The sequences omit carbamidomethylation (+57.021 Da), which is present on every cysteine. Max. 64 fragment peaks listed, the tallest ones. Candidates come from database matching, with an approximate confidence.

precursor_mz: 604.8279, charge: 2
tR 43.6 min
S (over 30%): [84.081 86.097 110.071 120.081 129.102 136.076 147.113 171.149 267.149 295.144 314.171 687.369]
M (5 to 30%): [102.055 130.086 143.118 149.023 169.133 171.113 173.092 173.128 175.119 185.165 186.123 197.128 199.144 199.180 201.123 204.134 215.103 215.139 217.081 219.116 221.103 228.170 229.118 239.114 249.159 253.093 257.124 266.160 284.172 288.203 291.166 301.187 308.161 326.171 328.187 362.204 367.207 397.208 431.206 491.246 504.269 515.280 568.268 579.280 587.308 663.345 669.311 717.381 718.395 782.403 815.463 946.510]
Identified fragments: 147.113 y1, 284.172 y2, 431.206 y3, 568.268 y4, 669.311 y5, 782.403 y6, 199.144 b2, 314.171 b3, 129.102 y1-H2O, 130.086 y1-NH3, 266.160 y2-H2O, 267.149 y2-NH3, 367.207 y3-CH4SO, 504.269 y4-CH4SO, 718.395 y6-CH4SO, 946.510 y8-CH4SO, 171.149 a2, 328.187 int VDL, 84.081 imm(K-NH3), 86.097 imm(L/I), 110.071 imm(H)
Leading candidate: VVDLITHM[Oxidation]HK
ID confidence: very high
Alternatives: none close
Modified residues: oxidation on M8
Elemental formula: C53H89N15O15S
Calculated mass: 1207.6383 Da
Error: +2.4 ppm
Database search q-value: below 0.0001
Protein: Glyceraldehyde-3-phosphate dehydrogenase (P20287)
Organism: Schistosoma mansoni
Precursor neutral mass: 1207.641 Da
Order not fixed by the main ion series: none

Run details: Species: Schistosoma mansoni. The sample: material: male posterior third (back end); time: adult, 45 days after mouse infection; sex: male. Digestion protease: trypsin.